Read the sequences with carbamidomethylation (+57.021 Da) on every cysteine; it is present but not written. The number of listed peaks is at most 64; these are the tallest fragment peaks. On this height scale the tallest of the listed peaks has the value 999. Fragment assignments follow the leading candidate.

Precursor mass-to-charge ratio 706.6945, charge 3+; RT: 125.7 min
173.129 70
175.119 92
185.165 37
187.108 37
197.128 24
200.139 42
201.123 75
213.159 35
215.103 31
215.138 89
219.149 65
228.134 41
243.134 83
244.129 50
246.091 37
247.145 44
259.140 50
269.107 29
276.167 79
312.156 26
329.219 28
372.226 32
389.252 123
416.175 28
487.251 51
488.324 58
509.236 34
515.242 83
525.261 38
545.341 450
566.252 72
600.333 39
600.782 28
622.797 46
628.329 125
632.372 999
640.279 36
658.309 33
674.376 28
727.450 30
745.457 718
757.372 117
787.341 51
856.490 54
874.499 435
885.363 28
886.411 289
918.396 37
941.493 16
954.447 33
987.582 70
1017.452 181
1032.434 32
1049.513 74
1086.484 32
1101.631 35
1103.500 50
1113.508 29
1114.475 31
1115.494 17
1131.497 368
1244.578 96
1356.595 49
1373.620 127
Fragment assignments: 175.119: y1 | 276.167: y2 | 389.252: y3 | 488.324: y4 | 545.341: y5 | 632.372: y6 | 745.457: y7 | 874.499: y8 | 987.582: y9 | 1101.631: y10 | 247.145: b2 | 515.242: b4 | 628.329: b5 | 757.372: b6 | 886.411: b7 | 1017.452: b8 | 509.236: b8²⁺ | 1131.497: b9 | 566.252: b9²⁺ | 1244.578: b10 | 622.797: b10²⁺ | 1373.620: b11 | 259.140: y2-NH3 | 372.226: y3-NH3 | 727.450: y7-H2O | 856.490: y8-H2O | 1114.475: b9-NH3 | 1356.595: b11-NH3 | 219.149: a2 | 487.251: a4 | 600.333: a5 | 1103.500: a9 | 173.129: int(IS-CO) | 185.165: int(VI-CO) | 197.128: int(IT-H2O) | 200.139: int(NL-CO) | 201.123: int(IS) | 213.159: int(VI) | 215.138: int(IT) | 228.134: int(NL) | 243.134: int(LE) | 244.129: int(SGV) | 246.091: int(MN) | 269.107: int(MH) | 416.175: int(FMH)
Assignment: VFMHLEEMNLEISGVITR 0.99
Formula: C93H152N24O28S2
Monoisotopic mass: 2117.0649 Da
Precursor mass error: -1.5 ppm
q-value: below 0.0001

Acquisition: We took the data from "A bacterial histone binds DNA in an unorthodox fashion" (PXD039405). The sample was digested using trypsin. Fragmented using HCD.